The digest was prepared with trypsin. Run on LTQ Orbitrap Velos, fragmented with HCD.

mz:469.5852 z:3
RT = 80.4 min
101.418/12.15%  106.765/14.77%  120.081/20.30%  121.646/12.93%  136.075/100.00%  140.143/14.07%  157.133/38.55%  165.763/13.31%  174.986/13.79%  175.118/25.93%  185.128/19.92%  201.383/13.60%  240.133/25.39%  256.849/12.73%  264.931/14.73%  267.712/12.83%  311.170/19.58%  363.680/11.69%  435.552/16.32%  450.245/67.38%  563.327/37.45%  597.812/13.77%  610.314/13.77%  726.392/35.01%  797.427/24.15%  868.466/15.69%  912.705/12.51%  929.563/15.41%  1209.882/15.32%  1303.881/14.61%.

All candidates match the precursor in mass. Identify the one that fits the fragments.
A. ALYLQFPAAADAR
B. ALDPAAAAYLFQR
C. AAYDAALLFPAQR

Candidate B.

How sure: 0.99
Peak identities: 120.081 -> immonium F, 136.075 -> immonium Y, 157.133 -> a2, 175.118 -> y1, 185.128 -> b2, 240.133 -> int. PAA, 311.170 -> int. PAAA, 450.245 -> y3, 563.327 -> y4, 610.314 -> b7, 726.392 -> y5, 797.427 -> y6, 868.466 -> y7